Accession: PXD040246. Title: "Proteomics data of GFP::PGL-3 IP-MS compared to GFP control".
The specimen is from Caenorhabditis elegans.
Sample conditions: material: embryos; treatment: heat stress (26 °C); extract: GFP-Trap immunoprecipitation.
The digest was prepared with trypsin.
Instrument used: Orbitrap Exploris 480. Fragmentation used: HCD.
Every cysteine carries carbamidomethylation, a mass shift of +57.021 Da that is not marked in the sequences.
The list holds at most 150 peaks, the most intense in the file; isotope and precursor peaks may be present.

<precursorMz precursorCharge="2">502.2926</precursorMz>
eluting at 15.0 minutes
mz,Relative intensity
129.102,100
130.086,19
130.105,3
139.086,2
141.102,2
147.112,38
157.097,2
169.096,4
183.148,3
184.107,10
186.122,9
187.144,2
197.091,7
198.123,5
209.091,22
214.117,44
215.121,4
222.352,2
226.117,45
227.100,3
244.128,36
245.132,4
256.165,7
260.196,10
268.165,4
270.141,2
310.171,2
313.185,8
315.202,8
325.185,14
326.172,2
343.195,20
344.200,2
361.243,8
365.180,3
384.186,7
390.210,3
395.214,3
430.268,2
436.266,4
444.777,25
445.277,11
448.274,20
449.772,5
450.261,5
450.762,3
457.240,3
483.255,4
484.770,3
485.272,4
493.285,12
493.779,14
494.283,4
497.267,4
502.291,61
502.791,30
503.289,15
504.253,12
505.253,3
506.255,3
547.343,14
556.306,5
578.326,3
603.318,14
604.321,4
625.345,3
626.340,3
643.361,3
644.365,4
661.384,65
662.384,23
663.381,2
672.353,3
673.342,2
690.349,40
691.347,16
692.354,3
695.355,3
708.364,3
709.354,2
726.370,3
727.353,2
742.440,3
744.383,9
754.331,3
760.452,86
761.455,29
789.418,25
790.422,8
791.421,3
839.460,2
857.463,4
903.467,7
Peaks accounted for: y(1)-H2O+ at 129.102; y(7)+ at 760.452; y(6)+ at 661.384; prec++ at 502.291; b(2)-H2O+ at 226.117; int(VN) at 214.117; y(1)+ at 147.112; b(2)+ at 244.128; prec++ iso1 at 502.791; y(7)+ iso1 at 761.455; y(8)++ at 444.777; y(6)+ iso1 at 662.384; y(4)+ at 448.274; b(3)+ at 343.195; y(1)-NH3+ at 130.086; prec++ iso2 at 503.289; prec-NH3++ at 493.779; y(5)+ at 547.343; b(3)-H2O+ at 325.185; prec-H2O++ at 493.285; y(8)++ iso1 at 445.277; y(2)+ at 260.196; int(VN-CO) at 186.122; b(7)+ at 744.383; y(3)+ at 361.243; int(VNV) at 313.185; a(3)+ at 315.202; b(5)+ at 556.306; int(VN) iso1 at 215.121; y(8)-NH3++ at 436.266; b(8)+ at 857.463; b(2)+ iso1 at 245.132; prec-NH3++ iso1 at 494.283; b(7)-H2O+ at 726.370; b(4)+ at 457.240; y(7)-H2O+ at 742.440; y(1)-H2O+ iso1 at 130.105; b(2)-NH3+ at 227.100; b(5)-NH3++ at 270.141; b(8)-H2O+ at 839.460; b(7)-NH3+ at 727.353; b(3)+ iso1 at 344.200; y(4)-H2O+ at 430.268; b(3)-NH3+ at 326.172; y(6)+ iso2 at 663.381
Interpretation: DKVNVSTIK
ID confidence: 0.99
Not ruled out: nothing close
Modified residues: none
Formula: C43H78N12O15
Theoretical neutral mass: 1002.5710 Da
Mass error: -0.3 ppm
Matched intensity: 74%
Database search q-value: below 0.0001
Source protein: Proteasome subunit beta type-3 (pbs-3, Q23237)
Protein positions: 192-200
Taxon: Caenorhabditis elegans
Precursor neutral mass: 1002.571 Da